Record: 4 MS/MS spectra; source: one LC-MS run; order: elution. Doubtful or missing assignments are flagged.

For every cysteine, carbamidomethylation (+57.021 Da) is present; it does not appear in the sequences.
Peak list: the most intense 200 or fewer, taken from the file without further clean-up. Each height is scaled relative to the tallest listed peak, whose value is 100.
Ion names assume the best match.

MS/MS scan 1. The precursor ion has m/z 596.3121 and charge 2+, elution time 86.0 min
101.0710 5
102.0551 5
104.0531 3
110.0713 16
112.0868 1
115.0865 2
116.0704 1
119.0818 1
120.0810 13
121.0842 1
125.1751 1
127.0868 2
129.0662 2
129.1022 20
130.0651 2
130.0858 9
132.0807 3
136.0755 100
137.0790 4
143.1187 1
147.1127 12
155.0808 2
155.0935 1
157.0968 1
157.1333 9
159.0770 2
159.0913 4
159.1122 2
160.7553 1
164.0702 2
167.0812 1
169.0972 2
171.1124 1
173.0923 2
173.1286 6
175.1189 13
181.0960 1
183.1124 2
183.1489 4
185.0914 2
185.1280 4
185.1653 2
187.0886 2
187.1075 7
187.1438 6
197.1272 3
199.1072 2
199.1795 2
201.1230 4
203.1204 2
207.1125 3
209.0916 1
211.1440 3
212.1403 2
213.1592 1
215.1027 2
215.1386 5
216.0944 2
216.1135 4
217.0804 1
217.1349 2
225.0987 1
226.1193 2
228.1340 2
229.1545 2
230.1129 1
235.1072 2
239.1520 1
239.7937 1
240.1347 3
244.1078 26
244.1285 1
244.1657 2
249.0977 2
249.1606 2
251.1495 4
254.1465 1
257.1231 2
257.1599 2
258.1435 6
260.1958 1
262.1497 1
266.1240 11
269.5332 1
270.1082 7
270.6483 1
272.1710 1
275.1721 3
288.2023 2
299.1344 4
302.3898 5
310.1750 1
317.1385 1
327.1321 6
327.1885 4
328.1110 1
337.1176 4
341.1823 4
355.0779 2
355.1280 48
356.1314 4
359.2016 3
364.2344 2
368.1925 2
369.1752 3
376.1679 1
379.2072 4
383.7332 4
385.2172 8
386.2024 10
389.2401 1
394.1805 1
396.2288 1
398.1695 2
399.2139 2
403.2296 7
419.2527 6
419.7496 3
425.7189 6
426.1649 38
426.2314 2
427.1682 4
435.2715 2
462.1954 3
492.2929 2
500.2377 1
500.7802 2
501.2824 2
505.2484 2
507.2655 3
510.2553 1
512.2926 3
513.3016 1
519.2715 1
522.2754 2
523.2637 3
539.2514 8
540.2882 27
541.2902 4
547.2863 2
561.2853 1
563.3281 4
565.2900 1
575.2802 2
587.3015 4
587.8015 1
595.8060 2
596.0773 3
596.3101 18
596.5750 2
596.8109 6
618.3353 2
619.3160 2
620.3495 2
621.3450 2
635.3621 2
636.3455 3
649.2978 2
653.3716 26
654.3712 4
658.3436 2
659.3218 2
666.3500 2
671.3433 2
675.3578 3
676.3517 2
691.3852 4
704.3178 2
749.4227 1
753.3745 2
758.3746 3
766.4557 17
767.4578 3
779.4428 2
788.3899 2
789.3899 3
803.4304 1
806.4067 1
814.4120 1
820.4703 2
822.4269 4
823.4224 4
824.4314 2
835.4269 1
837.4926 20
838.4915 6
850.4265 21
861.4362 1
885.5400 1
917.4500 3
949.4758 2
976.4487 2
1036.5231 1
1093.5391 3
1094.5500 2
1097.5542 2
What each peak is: 136.08 -> imm Y; 355.13 -> b2; 426.16 -> b3; 540.29 -> y4; 653.37 -> y5; 129.10 -> y1-H2O; 837.49 -> y7; 596.31 -> parent++; 766.46 -> y6; 110.07 -> imm H; 147.11 -> y1; 266.12 -> int HQ; 386.20 -> y3-NH3; 157.13 -> int AL-CO; 130.09 -> y1-NH3; 385.22 -> y3-H2O; 539.25 -> b4; 403.23 -> y3; 838.49 -> y7 M+1; 419.25 -> y7++; 596.81 -> parent++ M+1; 258.14 -> y2-NH3; 327.13 -> a2; 101.07 -> imm Q; 427.17 -> b3 M+1; 383.73 -> y6++; 587.30 -> parent-H2O++; 654.37 -> y5 M+1; 356.13 -> b2 M+1; 337.12 -> b2-H2O; 327.19 -> y5++; 379.21 -> int LHQ; 251.15 -> int LH; 137.08 -> imm Y M+1; 185.13 -> int AL; 541.29 -> y4 M+1; 767.46 -> y6 M+1; 275.17 -> y2; 789.39 -> b6; 207.11 -> int YA-CO; 419.75 -> y7++ M+1; 917.45 -> b7; 636.35 -> y5-NH3; 507.27 -> int LHQQ; 235.11 -> int YA; 435.27 -> int ALLH; 522.28 -> y4-H2O; 820.47 -> y7-NH3; 500.78 -> y8++; 257.16 -> y2-H2O; 364.23 -> int LLH; 492.29 -> int LLHQ; 164.07 -> a1; 501.28 -> y8++ M+1; 257.12 -> int QQ; 398.17 -> a3; 749.42 -> y6-NH3; 394.18 -> int HQQ; 587.80 -> parent-H2O++ M+1; 270.65 -> y4++
Likeliest peptide: [Formyl]-YYALLHQQK
Reliability: highly likely, 85%
Other possibilities: something unlisted (less likely, 15%)
Molecular formula: C56H82N14O15 | Calculated mass: 1190.6084 Da | Error: +1.0 ppm | Cleavages seen: 8 of 8 | Measured neutral mass: 1190.610 Da

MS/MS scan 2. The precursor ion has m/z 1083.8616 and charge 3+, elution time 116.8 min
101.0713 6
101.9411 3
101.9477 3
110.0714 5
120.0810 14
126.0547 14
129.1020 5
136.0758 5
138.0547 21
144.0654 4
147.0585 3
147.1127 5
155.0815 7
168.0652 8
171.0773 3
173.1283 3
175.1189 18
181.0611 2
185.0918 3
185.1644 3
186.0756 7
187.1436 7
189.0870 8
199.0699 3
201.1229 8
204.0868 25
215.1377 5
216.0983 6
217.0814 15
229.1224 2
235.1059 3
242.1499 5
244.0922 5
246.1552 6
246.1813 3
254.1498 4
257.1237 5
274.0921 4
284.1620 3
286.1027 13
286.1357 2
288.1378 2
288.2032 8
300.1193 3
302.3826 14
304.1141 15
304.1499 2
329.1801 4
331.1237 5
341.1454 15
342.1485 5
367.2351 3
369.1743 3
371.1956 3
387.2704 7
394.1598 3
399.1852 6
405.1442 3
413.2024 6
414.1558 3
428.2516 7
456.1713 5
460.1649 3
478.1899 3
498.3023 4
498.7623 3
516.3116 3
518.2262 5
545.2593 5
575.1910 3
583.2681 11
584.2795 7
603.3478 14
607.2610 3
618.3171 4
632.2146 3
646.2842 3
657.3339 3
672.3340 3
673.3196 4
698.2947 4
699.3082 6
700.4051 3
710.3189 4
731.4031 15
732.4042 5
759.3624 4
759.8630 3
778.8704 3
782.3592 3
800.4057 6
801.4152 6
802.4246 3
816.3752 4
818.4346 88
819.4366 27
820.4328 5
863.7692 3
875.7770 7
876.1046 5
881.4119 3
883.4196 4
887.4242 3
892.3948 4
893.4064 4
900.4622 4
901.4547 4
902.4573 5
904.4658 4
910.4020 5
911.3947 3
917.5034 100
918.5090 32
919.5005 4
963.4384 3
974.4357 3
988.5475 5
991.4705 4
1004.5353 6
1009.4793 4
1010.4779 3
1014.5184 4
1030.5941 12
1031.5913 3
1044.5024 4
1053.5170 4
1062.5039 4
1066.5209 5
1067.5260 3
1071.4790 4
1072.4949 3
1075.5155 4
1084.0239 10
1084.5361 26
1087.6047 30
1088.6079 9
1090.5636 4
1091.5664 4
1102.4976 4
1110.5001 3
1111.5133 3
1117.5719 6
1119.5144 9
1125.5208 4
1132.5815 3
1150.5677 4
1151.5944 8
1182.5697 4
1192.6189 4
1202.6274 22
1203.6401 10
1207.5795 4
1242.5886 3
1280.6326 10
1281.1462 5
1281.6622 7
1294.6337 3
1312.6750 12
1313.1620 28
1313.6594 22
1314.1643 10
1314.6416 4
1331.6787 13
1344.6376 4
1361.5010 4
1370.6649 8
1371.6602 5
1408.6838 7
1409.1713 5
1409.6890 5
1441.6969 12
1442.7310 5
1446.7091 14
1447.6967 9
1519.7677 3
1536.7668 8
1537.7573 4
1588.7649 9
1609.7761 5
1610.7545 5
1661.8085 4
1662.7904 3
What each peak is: 917.50 -> y8; 818.43 -> y7; 918.51 -> y8 M+1; 1087.60 -> y10; 819.44 -> y7 M+1; 1202.63 -> y11; 175.12 -> y1; 304.11 -> b3; 217.08 -> b2; 731.40 -> y6; 603.35 -> y5; 1446.71 -> y13; 120.08 -> imm F; 1331.68 -> y12; 286.10 -> b3-H2O; 1441.70 -> b13; 1030.59 -> y9; 1280.63 -> y23-NH3++; 1203.64 -> y11 M+1; 1088.61 -> y10 M+1; 1588.76 -> b14; 1447.70 -> y13 M+1; 1370.66 -> b12; 201.12 -> int SL; 189.09 -> a2; 288.20 -> y2; 1408.68 -> y25-NH3++; 1281.66 -> y23-NH3++ M+2; 428.25 -> int IVSQ; 387.27 -> y3; 399.19 -> b4-H2O; 101.07 -> imm Q; 216.10 -> int SQ; 545.26 -> b5; 1409.69 -> y25-NH3++ M+2; 257.12 -> int QQ; 1281.15 -> y23-NH3++ M+1; 820.43 -> y7 M+2; 136.08 -> imm Y; 242.15 -> int LQ; 1409.17 -> y25-NH3++ M+1; 1371.66 -> b12 M+1; 732.40 -> y6 M+1; 110.07 -> imm H; 331.12 -> int SQD; 244.09 -> int QD; 919.50 -> y8 M+2; 498.30 -> y4-H2O; 1314.64 -> y12-NH3; 1207.58 -> b11; 329.18 -> int SLQ; 883.42 -> b8-NH3; 1150.57 -> b10; 1344.64 -> y24-NH3++; 673.32 -> b6; 1661.81 -> y15; 516.31 -> y4; 1132.58 -> b10-H2O; 778.87 -> y14-H2O++; 1662.79 -> y15 M+1; 460.16 -> int SQDE; 657.33 -> y12-H2O++; 1110.50 -> b20++; 173.13 -> int SL-CO; 1031.59 -> y9 M+1; 478.19 -> int FSQD; 199.07 -> b2-H2O; 235.11 -> int YA; 229.12 -> int EV; 286.14 -> int N[Deamidated]GI
Likeliest peptide: SESLQQNLLHGYAFSQDEN[Deamidated]GIVSQSEVIR
Reliability: almost certain, 99%
Molecular formula: C139H217N39O51 | Calculated mass: 3248.5586 Da | Error: +1.4 ppm | Cleavages seen: 22 of 28 | Measured neutral mass: 3248.563 Da

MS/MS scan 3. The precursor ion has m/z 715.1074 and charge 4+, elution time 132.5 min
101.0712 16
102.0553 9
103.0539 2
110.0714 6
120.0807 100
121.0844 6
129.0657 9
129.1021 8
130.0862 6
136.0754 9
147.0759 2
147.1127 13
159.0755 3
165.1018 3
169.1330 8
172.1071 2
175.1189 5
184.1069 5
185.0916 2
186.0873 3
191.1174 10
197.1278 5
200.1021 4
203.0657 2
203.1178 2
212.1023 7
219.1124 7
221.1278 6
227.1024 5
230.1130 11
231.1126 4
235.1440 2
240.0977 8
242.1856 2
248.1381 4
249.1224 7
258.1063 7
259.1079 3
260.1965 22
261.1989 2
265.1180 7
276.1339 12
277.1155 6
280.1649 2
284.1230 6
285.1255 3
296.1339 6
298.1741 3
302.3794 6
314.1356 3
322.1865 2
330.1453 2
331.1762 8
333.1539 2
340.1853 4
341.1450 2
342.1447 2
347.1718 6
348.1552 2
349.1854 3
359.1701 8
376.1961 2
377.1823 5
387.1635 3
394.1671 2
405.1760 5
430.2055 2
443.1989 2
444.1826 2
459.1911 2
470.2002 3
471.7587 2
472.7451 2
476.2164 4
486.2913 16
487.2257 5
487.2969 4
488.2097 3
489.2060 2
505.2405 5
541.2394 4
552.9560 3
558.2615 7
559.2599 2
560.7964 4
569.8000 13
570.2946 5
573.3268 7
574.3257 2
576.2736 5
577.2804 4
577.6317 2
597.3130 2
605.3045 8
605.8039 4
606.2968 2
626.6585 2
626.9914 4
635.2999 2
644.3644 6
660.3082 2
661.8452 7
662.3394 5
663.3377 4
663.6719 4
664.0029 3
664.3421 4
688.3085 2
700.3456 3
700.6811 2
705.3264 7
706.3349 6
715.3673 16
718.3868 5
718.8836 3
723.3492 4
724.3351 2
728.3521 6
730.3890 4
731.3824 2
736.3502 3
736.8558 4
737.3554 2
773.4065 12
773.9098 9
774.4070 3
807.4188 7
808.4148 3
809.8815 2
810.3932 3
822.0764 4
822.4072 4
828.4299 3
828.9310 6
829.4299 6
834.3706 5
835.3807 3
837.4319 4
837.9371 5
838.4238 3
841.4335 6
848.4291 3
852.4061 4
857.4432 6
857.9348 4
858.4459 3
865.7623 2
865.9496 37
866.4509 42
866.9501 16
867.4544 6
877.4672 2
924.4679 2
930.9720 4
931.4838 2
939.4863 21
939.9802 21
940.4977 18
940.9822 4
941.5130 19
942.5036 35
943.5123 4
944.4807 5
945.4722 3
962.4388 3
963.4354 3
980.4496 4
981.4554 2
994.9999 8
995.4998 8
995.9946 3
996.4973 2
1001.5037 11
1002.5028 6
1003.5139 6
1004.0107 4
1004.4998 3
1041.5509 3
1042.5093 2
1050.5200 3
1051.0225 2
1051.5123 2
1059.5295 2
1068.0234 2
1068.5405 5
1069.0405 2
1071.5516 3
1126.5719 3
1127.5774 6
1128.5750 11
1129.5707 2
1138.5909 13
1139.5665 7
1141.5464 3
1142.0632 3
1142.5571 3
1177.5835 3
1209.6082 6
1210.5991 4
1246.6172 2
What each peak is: -
Likeliest peptide: unknown
Measured neutral mass: 2856.400 Da

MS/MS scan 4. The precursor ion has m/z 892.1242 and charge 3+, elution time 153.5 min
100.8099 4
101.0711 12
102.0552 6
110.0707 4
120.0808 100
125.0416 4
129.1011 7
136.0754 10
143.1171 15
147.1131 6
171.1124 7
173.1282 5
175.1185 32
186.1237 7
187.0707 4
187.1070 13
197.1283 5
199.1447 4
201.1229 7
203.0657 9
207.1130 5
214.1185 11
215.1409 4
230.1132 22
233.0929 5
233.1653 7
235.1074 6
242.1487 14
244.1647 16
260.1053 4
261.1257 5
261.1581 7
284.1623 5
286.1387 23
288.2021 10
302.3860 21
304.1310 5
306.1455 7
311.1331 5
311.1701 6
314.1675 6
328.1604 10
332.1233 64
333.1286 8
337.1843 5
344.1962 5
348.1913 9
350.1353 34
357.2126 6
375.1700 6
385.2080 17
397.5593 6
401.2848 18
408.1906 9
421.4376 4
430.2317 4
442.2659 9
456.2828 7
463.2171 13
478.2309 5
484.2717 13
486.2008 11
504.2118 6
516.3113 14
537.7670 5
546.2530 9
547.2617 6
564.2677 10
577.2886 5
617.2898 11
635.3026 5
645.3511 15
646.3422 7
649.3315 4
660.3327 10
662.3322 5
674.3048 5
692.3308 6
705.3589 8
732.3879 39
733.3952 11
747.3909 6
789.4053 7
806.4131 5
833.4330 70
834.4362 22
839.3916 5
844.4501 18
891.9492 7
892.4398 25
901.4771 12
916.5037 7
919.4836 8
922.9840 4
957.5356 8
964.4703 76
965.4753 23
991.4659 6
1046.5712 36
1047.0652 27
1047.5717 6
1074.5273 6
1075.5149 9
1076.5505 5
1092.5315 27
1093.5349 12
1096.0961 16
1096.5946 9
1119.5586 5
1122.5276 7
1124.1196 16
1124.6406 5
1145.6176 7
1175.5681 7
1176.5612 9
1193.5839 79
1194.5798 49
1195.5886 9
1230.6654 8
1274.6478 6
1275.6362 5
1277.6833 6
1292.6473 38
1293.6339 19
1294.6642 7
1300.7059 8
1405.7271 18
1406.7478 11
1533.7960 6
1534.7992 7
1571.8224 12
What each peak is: 120.08 -> imm F; 1193.58 -> y10; 964.47 -> y8; 833.43 -> y7; 332.12 -> b3-H2O; 1194.58 -> y10 M+1; 732.39 -> y6; 1292.65 -> y11; 350.14 -> b3; 175.12 -> y1; 1092.53 -> y9; 965.48 -> y8 M+1; 230.11 -> int TQ; 834.44 -> y7 M+1; 1293.63 -> y11 M+1; 401.28 -> y3; 1405.73 -> y12; 645.35 -> y5; 516.31 -> y4; 242.15 -> int LQ; 463.22 -> b4; 1093.53 -> y9 M+1; 101.07 -> imm Q; 1406.75 -> y12 M+1; 617.29 -> b6-H2O; 733.40 -> y6 M+1; 288.20 -> y2; 564.27 -> b5; 203.07 -> b2; 546.25 -> b5-H2O; 1075.51 -> y9-NH3; 442.27 -> int SLQL; 348.19 -> int SFL; 1176.56 -> y10-NH3; 1195.59 -> y10 M+2; 333.13 -> b3-H2O M+1; 201.12 -> int SL; 1122.53 -> b11-H2O; 1534.80 -> y13 M+1; 261.16 -> int FL; 1175.57 -> y10-H2O; 233.17 -> int FL-CO; 306.15 -> int GFT; 235.11 -> int SF; 547.26 -> b5-H2O M+1; 692.33 -> b7; 1533.80 -> y13; 1074.53 -> y9-H2O; 1274.65 -> y11-H2O; 102.06 -> imm E; 839.39 -> b8; 635.30 -> b6; 173.13 -> int SL-CO; 1275.64 -> y11-H2O M+1; 233.09 -> int MT; 207.11 -> int SF-CO; 674.30 -> b7-H2O; 537.77 -> y9-H2O++; 197.13 -> int LT-H2O; 215.14 -> int LT; 260.11 -> int QM; 430.23 -> int TSLQ
Likeliest peptide: DSFLTAGFTSLQLVTQMTSEDLLR picked at isotope +1
Reliability: almost certain, 99%
Molecular formula: C117H189N29O40S | Calculated mass: 2672.3367 Da | Cleavages seen: 20 of 23 | Measured neutral mass: 2673.351 Da (M+1 peak)

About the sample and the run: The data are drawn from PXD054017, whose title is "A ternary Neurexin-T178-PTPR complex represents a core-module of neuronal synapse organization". Species in the dataset: Mus musculus and Rattus norvegicus. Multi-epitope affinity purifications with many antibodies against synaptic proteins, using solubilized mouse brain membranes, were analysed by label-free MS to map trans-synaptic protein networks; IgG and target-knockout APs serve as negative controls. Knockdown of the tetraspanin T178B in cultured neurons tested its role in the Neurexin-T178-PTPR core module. Experimental condition: material: brain membrane fraction; treatment: none (input membranes); method: Q Exactive HF-X, HCD top25. The proteins had been digested by trypsin. Fragmentation method: HCD.